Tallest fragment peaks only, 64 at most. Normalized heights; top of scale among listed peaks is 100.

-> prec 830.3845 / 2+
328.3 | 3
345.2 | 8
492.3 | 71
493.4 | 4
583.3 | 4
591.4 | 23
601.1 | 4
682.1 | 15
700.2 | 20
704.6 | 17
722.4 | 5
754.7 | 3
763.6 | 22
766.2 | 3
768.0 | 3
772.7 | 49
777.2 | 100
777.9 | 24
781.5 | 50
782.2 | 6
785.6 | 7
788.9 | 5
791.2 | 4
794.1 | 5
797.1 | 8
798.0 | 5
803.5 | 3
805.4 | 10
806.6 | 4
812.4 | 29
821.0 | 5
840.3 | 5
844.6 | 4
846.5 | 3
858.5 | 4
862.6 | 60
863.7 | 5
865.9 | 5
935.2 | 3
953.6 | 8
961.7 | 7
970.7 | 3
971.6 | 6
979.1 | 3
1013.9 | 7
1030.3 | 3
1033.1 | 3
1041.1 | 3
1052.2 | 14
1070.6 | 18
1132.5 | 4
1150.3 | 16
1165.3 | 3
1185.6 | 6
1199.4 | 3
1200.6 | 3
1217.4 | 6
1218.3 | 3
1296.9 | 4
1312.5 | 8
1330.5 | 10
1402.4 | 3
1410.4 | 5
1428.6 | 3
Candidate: ESEEGS[Phospho]VGTLVFLGR 98%
Modified residues: phosphorylation on S6 | Error: -0.5 ppm | Observed mass: 1658.754 Da
Peak assignments:
328.3 | 3 (?)
345.2 | 8 (y3)
492.3 | 71 (y4)
493.4 | 4 (y4 iso1)
583.3 | 4 (?)
591.4 | 23 (y5)
601.1 | 4 (b6-H3PO4)
682.1 | 15 (?)
700.2 | 20 (b7-H3PO4)
704.6 | 17 (y6)
722.4 | 5 (y13(2+))
754.7 | 3 (?)
763.6 | 22 (?)
766.2 | 3 (?)
768.0 | 3 (?)
772.7 | 49 (?)
777.2 | 100 (?)
777.9 | 24 (?)
781.5 | 50 (precursor-H3PO4(2+))
782.2 | 6 (?)
785.6 | 7 (?)
788.9 | 5 (?)
791.2 | 4 (?)
794.1 | 5 (?)
797.1 | 8 (?)
798.0 | 5 (?)
803.5 | 3 (?)
805.4 | 10 (y7)
806.6 | 4 (?)
812.4 | 29 (?)
821.0 | 5 (?)
840.3 | 5 (?)
844.6 | 4 (y8-H2O)
846.5 | 3 (?)
858.5 | 4 (b9-H3PO4)
862.6 | 60 (y8)
863.7 | 5 (y8 iso1)
865.9 | 5 (?)
935.2 | 3 (?)
953.6 | 8 (?)
961.7 | 7 (y9)
970.7 | 3 (?)
971.6 | 6 (b10-H3PO4)
979.1 | 3 (?)
1013.9 | 7 (?)
1030.3 | 3 (?)
1033.1 | 3 (?)
1041.1 | 3 (?)
1052.2 | 14 (?)
1070.6 | 18 (b11-H3PO4)
1132.5 | 4 (?)
1150.3 | 16 (?)
1165.3 | 3 (?)
1185.6 | 6 (y11)
1199.4 | 3 (?)
1200.6 | 3 (?)
1217.4 | 6 (b12-H3PO4)
1218.3 | 3 (b12-H3PO4 iso1)
1296.9 | 4 (?)
1312.5 | 8 (?)
1330.5 | 10 (b13-H3PO4)
1402.4 | 3 (?)
1410.4 | 5 (?)
1428.6 | 3 (b13)

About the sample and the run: The sample originates from Arabidopsis thaliana. The proteins underwent trypsin digestion. Acquisition instrument: LTQ Orbitrap. Low-resolution MS/MS; allow 0.5 m/z on fragment masses.